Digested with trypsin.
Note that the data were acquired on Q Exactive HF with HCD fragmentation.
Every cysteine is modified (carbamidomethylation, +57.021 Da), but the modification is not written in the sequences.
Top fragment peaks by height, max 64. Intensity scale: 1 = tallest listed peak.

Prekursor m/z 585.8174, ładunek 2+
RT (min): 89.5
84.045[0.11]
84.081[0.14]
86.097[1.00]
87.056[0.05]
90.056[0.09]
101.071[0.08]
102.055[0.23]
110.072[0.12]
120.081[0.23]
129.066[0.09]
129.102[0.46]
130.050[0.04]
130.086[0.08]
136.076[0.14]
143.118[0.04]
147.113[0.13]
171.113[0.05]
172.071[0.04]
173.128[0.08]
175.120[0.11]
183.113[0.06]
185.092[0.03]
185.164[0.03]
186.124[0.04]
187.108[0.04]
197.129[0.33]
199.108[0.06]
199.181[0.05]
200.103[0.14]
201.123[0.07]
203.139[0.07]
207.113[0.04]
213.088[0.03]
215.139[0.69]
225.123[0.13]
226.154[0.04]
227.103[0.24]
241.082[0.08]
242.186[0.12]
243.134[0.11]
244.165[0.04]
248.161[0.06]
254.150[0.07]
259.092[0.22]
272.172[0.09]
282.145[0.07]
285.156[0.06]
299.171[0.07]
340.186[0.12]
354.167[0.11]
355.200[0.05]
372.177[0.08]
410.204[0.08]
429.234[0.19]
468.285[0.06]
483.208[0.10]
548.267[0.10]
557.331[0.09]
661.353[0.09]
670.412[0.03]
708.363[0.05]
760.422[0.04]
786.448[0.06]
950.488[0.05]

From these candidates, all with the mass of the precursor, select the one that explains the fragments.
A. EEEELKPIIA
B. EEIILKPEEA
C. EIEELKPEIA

Select C (EIEELKPEIA).

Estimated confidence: 0.99
Peak assignments: 84.045 imm. E-H2O | 84.081 imm. K-NH3 | 86.097 imm. L/I | 90.056 y1 | 102.055 a1 | 203.139 y2 | 215.139 a2 | 225.123 b2-H2O | 243.134 b2 | 340.186 internal PEI | 354.167 b3-H2O | 355.200 internal KPE | 372.177 b3 | 429.234 y4 | 468.285 internal ELKP | 483.208 b4-H2O | 557.331 y5 | 670.412 y6 | 950.488 b8-H2O